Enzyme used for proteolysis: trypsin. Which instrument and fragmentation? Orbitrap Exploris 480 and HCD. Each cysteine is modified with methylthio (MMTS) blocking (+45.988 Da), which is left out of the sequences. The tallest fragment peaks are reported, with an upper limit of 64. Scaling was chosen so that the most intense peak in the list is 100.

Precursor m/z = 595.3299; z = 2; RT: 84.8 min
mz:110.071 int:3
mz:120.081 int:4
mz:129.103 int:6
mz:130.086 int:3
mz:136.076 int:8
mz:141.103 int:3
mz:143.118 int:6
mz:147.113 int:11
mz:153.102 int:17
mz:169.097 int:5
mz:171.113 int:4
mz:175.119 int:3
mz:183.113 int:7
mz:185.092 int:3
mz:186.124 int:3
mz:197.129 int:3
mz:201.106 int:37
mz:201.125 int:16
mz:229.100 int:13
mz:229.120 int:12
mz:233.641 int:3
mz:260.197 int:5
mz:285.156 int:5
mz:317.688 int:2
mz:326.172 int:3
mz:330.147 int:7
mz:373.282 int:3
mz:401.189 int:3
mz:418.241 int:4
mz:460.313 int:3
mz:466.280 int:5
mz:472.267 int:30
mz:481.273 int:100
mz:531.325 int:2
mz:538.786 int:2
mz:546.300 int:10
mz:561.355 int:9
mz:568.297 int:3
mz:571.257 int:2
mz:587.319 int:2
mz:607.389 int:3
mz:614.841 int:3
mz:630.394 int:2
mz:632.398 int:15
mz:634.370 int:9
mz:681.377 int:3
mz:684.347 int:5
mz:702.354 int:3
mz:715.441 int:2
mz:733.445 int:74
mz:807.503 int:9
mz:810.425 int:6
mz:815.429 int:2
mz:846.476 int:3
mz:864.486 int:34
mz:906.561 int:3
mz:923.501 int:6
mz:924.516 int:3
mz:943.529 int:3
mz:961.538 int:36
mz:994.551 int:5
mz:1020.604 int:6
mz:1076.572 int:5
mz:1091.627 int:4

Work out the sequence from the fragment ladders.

The precursor's neutral mass is 1188.645 Da, given m/z 595.3299 and charge 2+.

y ions: C-terminus first, starting mass water plus a proton (19.018):
y1 147.113: +128.095 = K
y2 260.197: +113.084 = L/I
y3 373.282: +113.085 = L/I
y4 460.313: +87.031 = S
y6 632.398: +172.085 = possibly A + T
y7 733.445: +101.047 = T
y8 864.486: +131.041 = M
y9 961.538: +97.052 = P
y10 1076.572: +115.034 = D
How far from the last y ion to MH+? 113.08 = L/I

From the N-terminus, the b series, with one proton (1.007) as its origin:
b2 229.120: +228.113 = possibly D + L/I, or E + V, or M + P
b3 326.172: +97.052 = P

From these steps alone: LDPMT[172.085 Da]SLLK. Read L as L or I.

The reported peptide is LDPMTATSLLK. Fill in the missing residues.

172.085: AT, 172.085 by calculation
Its calculated mass is 1188.642 Da, and the precursor gives 1188.645.

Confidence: 99%
Ion assignments:
  129.103 y1-H2O
  130.086 y1-NH3
  147.113 y1
  201.106 int(PM-CO)
  201.125 a2
  229.100 int(PM)
  229.120 b2
  260.197 y2
  326.172 b3
  330.147 int(PMT)
  373.282 y3
  460.313 y4
  472.267 y9-H2O²⁺
  481.273 y9²⁺
  538.786 y10²⁺
  632.398 y6
  715.441 y7-H2O
  733.445 y7
  846.476 y8-H2O
  864.486 y8
  943.529 y9-H2O
  961.538 y9
  1076.572 y10
Probable second peptide in the scan: VANVSLLALYK/2 at m/z 595.86, with b2 171.113, b3 285.156, y7 807.503, y8 906.561, y9 1020.604